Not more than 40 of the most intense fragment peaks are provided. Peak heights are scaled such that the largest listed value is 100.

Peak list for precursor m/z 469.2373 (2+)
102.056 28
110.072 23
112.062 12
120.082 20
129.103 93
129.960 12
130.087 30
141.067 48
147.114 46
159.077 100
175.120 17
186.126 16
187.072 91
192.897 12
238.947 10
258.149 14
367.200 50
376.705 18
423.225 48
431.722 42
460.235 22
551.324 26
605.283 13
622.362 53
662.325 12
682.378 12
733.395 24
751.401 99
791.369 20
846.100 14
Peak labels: y1+ 147.11, y3+ 423.23, y4+ 551.32, y5+ 622.36, y6+ 751.40, b2+ 187.07, b6+ 662.33, b7+ 791.37, y1-H2O+ 129.10, y1-NH3+ 130.09, y2-H2O+ 258.15, y6-H2O+ 733.40, y6-H2O++ 367.20, y7-H2O++ 431.72, a2+ 159.08, precursor-H2O++ 460.24, imm(E) 102.06, imm(F) 120.08
Candidate peptides:
* GEEAKFEK: high, 99%
Elemental formula: C41H64N10O15
Calculated mass: 936.4553 Da
Precursor mass error: +5.1 ppm
Bonds covered: 6 of 7
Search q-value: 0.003
Peptide ends: one end was not made by the enzyme
Order not shown by the fragments: G1-E2

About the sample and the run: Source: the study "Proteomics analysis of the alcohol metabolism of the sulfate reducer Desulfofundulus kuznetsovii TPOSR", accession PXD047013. Origin (species): Desulfofundulus sp. TPOSR. Experimental condition: strain: TPOSR (DSM 110707); genome: GCF_011393055.1; material: cells; time: mid-exponential phase. Digestion protease: trypsin. Tandem mass spectra were obtained on Orbitrap Exploris 480 by means of HCD fragmentation.